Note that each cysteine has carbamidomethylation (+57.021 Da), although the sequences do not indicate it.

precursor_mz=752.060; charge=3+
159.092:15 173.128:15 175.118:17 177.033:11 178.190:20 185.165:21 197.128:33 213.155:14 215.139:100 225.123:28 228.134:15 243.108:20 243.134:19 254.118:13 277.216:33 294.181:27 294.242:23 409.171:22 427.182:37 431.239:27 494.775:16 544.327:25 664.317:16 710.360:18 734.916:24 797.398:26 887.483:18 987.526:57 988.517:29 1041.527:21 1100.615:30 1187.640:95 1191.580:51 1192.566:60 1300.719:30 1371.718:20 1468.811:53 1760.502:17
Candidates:
1. ELSDVQNPAISITENVLHFK: 0.90
Bonds covered: 9 of 19; From protein: Very-long-chain (3R)-3-hydroxyacyl-CoA dehydratase 3 (HACD3, Q9P035); Position in protein: 24-43; Measured neutral mass: 2253.158 Da; Peptide ends: one end was not made by the enzyme
Labelled peaks: 215.139 a2, 225.123 b2-H2O, 228.134 internal VQ, 243.108 internal QN, 243.134 b2, 294.181 y2, 427.182 b4-H2O, 431.239 y3, 544.327 y4, 734.916 y13^2, 987.526 y8, 1100.615 y9, 1187.640 y10, 1300.719 y11, 1468.811 y13

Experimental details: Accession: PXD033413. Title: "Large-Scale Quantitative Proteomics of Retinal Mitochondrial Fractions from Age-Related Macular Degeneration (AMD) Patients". The sample analysed here came from Homo sapiens. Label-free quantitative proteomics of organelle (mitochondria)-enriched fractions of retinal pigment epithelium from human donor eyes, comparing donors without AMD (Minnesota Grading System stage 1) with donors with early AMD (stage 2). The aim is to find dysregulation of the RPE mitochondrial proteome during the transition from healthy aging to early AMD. Recorded for this sample: material: retinal pigment epithelium, organelle-enriched fraction; clinical group: early AMD (Minnesota Grading System stage 2). The proteins were cleaved with trypsin. The spectra were recorded on Orbitrap Fusion Lumos.